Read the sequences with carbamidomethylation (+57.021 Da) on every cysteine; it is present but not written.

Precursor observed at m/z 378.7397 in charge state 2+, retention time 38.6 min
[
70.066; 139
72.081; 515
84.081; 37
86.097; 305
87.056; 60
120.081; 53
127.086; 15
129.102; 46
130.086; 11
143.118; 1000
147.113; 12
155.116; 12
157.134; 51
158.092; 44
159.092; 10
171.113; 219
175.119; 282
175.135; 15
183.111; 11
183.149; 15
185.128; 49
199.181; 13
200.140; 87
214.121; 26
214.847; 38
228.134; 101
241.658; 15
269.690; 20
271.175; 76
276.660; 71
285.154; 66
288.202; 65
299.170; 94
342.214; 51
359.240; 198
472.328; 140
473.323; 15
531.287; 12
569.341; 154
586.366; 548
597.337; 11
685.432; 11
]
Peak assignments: y(1) at 175.119 | y(2) at 288.202 | y(3) at 359.240 | y(4) at 472.328 | y(5) at 586.366 | y(6) at 685.432 | b(2) at 171.113 | b(3) at 285.154 | y(1)-NH3 at 158.092 | y(2)-NH3 at 271.175 | y(3)-NH3 at 342.214 | y(5)-NH3 at 569.341 | a(2) at 143.118 | int(LA-CO) at 157.134 | int(LA) at 185.128 | int(NL-CO) at 200.140 | int(NL) at 228.134 | int(NLA) at 299.170 | imm(V) at 72.081 | imm(L/I) at 86.097 | imm(N) at 87.056
Plausible peptides: {"AVNLAIR": "almost certain"}
Mods: none | Calculated mass: 755.4654 Da | Precursor mass error: -0.7 ppm | Share of listed intensity explained: 87% | Backbone bonds with an ion: 6 of 6 | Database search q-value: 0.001 | From protein: Actin-related protein 2/3 complex subunit 5 (DPMN_111795, A0A9D4KEX7) | Taxon: Dreissena polymorpha | Measured neutral mass: 755.465 Da | Residues whose order the peaks leave open: none

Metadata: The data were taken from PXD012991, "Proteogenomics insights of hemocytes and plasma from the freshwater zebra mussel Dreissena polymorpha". The sample analysed here came from Dreissena polymorpha. Enzyme: trypsin. Data acquired on Q Exactive.